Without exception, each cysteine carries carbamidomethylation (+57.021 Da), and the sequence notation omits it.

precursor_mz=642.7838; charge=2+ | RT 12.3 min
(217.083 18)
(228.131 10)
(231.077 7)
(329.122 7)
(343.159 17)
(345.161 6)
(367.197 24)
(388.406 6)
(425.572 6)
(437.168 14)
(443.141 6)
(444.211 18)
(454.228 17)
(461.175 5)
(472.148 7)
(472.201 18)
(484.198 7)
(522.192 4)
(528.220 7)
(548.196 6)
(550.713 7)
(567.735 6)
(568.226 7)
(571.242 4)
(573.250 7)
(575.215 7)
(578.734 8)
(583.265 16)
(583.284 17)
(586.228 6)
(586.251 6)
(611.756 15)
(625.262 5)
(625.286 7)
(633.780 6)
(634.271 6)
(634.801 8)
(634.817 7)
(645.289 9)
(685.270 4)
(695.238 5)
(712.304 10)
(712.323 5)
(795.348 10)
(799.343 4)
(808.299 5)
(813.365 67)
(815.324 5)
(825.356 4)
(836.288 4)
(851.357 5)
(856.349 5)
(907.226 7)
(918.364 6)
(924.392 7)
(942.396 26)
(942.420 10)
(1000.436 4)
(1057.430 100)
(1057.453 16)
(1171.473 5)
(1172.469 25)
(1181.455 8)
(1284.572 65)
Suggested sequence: LNDETEESYGK (prob. 0.99)
Modified residues: none
Molecular formula: C53H81N13O24
Calculated monoisotopic mass: 1283.5517 Da
Precursor mass error: +1.0 ppm
Explained intensity: 52%
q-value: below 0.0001
Source protein: Uncharacterized protein (Fjoh_4154, A5FCA6)
Location: 206-216
Protein's organism: Flavobacterium johnsoniae
Precursor neutral mass: 1283.553 Da
Residues the ladder does not order: Y9-K11
What each peak is:
internal ES: 217.08
b2: 228.13
b3: 343.16
y3: 367.20
internal ESYG: 437.17
a4: 444.21
y4: 454.23
b4: 472.20
b5: 573.25
y5: 583.27
precursor-H2O²⁺: 633.78
precursor-NH3²⁺: 634.27
b6-NH3: 685.27
y6: 712.32
y7-H2O: 795.35
y7: 813.37
b8: 918.36
y8-H2O: 924.39
y8: 942.40
y9: 1057.43
y10: 1171.47

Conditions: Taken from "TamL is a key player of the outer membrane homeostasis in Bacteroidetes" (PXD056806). Taxonomy: Flavobacterium johnsoniae. The proteins underwent trypsin digestion. The experiment used timsTOF Pro as its mass spectrometer.